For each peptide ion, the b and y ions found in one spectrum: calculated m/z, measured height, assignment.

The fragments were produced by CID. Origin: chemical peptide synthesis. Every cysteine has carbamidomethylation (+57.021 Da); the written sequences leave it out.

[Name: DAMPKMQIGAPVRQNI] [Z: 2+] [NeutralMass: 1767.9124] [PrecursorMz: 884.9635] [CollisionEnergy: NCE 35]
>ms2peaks
(530.305 4.0) <y4>
(543.260 2.0) <b5>
(613.837 1.0) <y11 2+>
(620.315 3.0) <b12 2+>
(629.373 1.0) <y5>
(674.300 4.0) <b6>
(677.885 2.0) <y12 2+>
(698.365 1.0) <b13 2+>
(726.426 100.0) <y6>
(762.395 6.0) <b14 2+>
(791.931 8.0) <y14 2+>
(797.463 6.0) <y7>
(802.359 4.0) <b7>
(819.416 9.0) <b15 2+>
(827.450 37.0) <y15 2+>
(854.484 29.0) <y8>
(915.443 3.0) <b8>
(967.568 12.0) <y9>
(972.464 1.0) <b9>
(1043.501 4.0) <b10>
(1095.627 13.0) <y10>
(1226.667 14.0) <y11>
(1239.622 3.0) <b12>
(1354.762 2.0) <y12>
(1395.724 2.0) <b13>
(1451.815 6.0) <y13>

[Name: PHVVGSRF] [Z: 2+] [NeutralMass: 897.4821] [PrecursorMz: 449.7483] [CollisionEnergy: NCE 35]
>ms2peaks
(166.086 10.0) <y1>
(217.132 1.0) <b4 2+>
(235.119 100.0) <b2>
(332.692 1.0) <y6 2+>
(334.187 18.0) <b3>
(367.209 11.0) <b7 2+>
(401.222 56.0) <y7 2+>
(409.219 2.0) <y3>
(433.256 11.0) <b4>
(466.241 23.0) <y4>
(490.277 1.0) <b5>
(565.309 60.0) <y5>
(664.378 85.0) <y6>
(733.410 2.0) <b7>
(801.437 2.0) <y7>

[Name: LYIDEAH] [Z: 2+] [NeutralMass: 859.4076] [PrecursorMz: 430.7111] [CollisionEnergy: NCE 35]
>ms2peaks
(227.114 2.0) <y2>
(277.155 46.0) <b2>
(356.156 3.0) <y3>
(374.169 2.0) <y6 2+>
(390.239 6.0) <b3>
(471.183 18.0) <y4>
(505.266 1.0) <b4>
(584.267 100.0) <y5>
(747.331 6.0) <y6>

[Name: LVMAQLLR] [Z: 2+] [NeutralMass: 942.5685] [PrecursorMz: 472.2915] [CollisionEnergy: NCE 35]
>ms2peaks
(175.119 5.0) <y1>
(213.160 30.0) <b2>
(288.203 8.0) <y2>
(344.200 6.0) <b3>
(366.215 22.0) <y6 2+>
(401.287 6.0) <y3>
(415.237 8.0) <b4>
(415.749 5.0) <y7 2+>
(529.346 10.0) <y4>
(543.296 3.0) <b5>
(600.383 18.0) <y5>
(656.380 7.0) <b6>
(731.423 100.0) <y6>
(769.464 7.0) <b7>
(830.492 3.0) <y7>

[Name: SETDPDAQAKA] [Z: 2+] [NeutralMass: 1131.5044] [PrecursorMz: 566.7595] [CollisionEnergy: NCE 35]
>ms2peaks
(217.082 51.4) <b2>
(218.150 14.3) <y2>
(289.187 11.4) <y3>
(318.130 14.3) <b3>
(350.685 8.6) <y7 2+>
(417.246 7.1) <y4>
(433.157 47.1) <b4>
(458.722 31.4) <y9 2+>
(488.283 8.6) <y5>
(522.236 21.4) <b10 2+>
(523.243 1.4) <y10 2+>
(530.209 2.9) <b5>
(603.310 4.3) <y6>
(645.236 5.7) <b6>
(700.362 100.0) <y7>
(716.273 11.4) <b7>
(815.389 30.0) <y8>
(844.332 14.3) <b8>
(915.369 34.3) <b9>
(916.437 88.6) <y9>

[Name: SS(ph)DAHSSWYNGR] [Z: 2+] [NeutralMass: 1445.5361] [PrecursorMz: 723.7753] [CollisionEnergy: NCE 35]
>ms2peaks
(232.140 2.0) <y2>
(255.038 2.0) <b2>
(333.100 2.0) <b6 2+>
(346.183 12.0) <y3>
(370.065 5.0) <b3>
(376.616 2.0) <b7 2+>
(469.656 2.0) <b8 2+>
(503.728 37.0) <y8 2+>
(509.247 28.0) <y4>
(539.247 78.0) <y9 2+>
(551.187 14.0) <b9 2+>
(578.161 22.0) <b5>
(596.760 11.0) <y10 2+>
(608.209 6.0) <b10 2+>
(636.719 18.0) <b11 2+>
(680.259 2.0) <y11 2+>
(695.326 41.0) <y5>
(752.225 2.0) <b7>
(782.358 51.0) <y6>
(869.390 100.0) <y7>
(938.304 3.0) <b8>
(1006.449 20.0) <y8>
(1077.486 9.0) <y9>
(1101.367 5.0) <b9>
(1192.513 1.0) <y10>
(1215.410 3.0) <b10>
(1272.432 5.0) <b11>

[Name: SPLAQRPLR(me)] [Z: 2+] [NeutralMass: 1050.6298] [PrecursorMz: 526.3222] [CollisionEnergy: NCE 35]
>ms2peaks
(185.092 11.0) <b2>
(189.135 57.0) <y1>
(278.190 6.0) <y4 2+>
(298.176 36.0) <b3>
(302.219 7.0) <y2>
(327.190 3.0) <b6 2+>
(342.219 7.0) <y5 2+>
(369.213 37.0) <b4>
(375.716 6.0) <b7 2+>
(377.738 17.0) <y6 2+>
(399.271 4.0) <y3>
(432.259 12.0) <b8 2+>
(434.280 39.0) <y7 2+>
(482.806 28.0) <y8 2+>
(497.272 57.0) <b5>
(555.373 65.0) <y4>
(653.373 3.0) <b6>
(683.431 20.0) <y5>
(750.426 5.0) <b7>
(754.468 14.0) <y6>
(863.510 100.0) <b8>
(867.552 5.0) <y7>

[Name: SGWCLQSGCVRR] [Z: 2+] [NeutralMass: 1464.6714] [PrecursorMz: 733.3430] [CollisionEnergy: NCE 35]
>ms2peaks
(331.140 47.1) <b3>
(367.690 2.9) <y6 2+>
(430.288 5.9) <y3>
(431.719 11.8) <y7 2+>
(488.261 29.4) <y8 2+>
(491.171 52.9) <b4>
(568.277 38.2) <y9 2+>
(590.319 8.8) <y4>
(604.255 58.8) <b5>
(646.287 5.9) <b11 2+>
(647.341 17.7) <y5>
(661.316 55.9) <y10 2+>
(689.827 35.3) <y11 2+>
(819.345 14.7) <b7>
(862.431 11.8) <y7>
(975.515 8.8) <y8>
(1036.397 5.9) <b9>
(1135.466 8.8) <b10>
(1291.567 100.0) <b11>

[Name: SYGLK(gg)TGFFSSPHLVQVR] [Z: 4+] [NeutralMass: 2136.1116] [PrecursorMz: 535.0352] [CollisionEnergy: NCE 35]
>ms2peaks
(251.103 5.0) <b2>
(308.124 2.0) <b3>
(390.552 4.0) <y10 3+>
(402.246 1.0) <y3>
(421.208 2.0) <b4>
(424.759 2.0) <y7 2+>
(439.575 4.0) <y11 3+>
(468.275 2.0) <y8 2+>
(484.745 3.0) <b8 2+>
(492.265 3.0) <y13 3+>
(511.791 12.0) <y9 2+>
(572.978 13.0) <y14 3+>
(585.325 21.0) <y10 2+>
(610.672 3.0) <y15 3+>
(629.679 100.0) <y16 3+>
(658.859 5.0) <y11 2+>
(663.346 1.0) <b5>
(684.034 2.0) <y17 3+>
(687.370 6.0) <y12 2+>
(737.894 5.0) <y13 2+>

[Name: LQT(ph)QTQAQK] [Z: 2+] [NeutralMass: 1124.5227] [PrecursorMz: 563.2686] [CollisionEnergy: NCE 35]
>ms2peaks
(242.150 37.0) <b2>
(275.171 18.0) <y2>
(288.161 3.0) <y5 2+>
(346.208 39.0) <y3>
(423.164 30.0) <b3>
(442.697 3.0) <y7 2+>
(474.267 35.0) <y4>
(506.727 50.0) <y8 2+>
(551.223 100.0) <b4>
(575.315 47.0) <y5>
(652.270 16.0) <b5>
(703.373 44.0) <y6>
(780.329 28.0) <b6>
(851.366 5.0) <b7>
(884.387 77.0) <y7>
(979.424 24.0) <b8>